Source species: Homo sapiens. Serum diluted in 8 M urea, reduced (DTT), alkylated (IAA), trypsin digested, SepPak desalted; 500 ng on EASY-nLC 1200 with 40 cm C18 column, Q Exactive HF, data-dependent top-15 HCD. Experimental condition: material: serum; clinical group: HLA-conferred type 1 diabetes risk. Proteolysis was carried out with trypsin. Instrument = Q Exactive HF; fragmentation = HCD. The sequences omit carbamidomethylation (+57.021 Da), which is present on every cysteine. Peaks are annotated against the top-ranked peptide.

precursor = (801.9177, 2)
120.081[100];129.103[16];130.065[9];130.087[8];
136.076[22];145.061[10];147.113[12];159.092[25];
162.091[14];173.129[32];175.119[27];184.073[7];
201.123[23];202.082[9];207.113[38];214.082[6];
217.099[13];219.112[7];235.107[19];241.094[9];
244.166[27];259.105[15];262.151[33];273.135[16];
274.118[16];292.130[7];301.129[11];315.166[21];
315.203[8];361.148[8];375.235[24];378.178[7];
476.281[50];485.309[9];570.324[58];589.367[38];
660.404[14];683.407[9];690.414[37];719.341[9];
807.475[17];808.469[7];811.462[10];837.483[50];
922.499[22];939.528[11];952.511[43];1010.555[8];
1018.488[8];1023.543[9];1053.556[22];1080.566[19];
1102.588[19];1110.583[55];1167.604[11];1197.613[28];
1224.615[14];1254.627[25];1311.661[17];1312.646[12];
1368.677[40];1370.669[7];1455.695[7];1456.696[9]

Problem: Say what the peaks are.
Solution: 147.113 y1; 244.166 y2; 315.203 y3; 570.324 y6; 683.407 y7; 811.462 y8; 939.528 y9; 1102.588 y10; 201.123 b2; 315.166 b3; 129.103 y1-H2O; 130.087 y1-NH3; 922.499 y9-NH3; 173.129 a2; 136.076 imm Y; 159.092 imm W

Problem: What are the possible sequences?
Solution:
#1 TVNWYQQLPGTAPK (prob. 99%)

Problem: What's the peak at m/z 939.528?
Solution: m/z 939.528 is labelled y9, which refers to the last 9 residues (QQLPGTAPK), charge 1+.

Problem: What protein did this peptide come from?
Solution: Immunoglobulin lambda variable 1-44 (IGLV1-44, P01699), residues 52 to 65.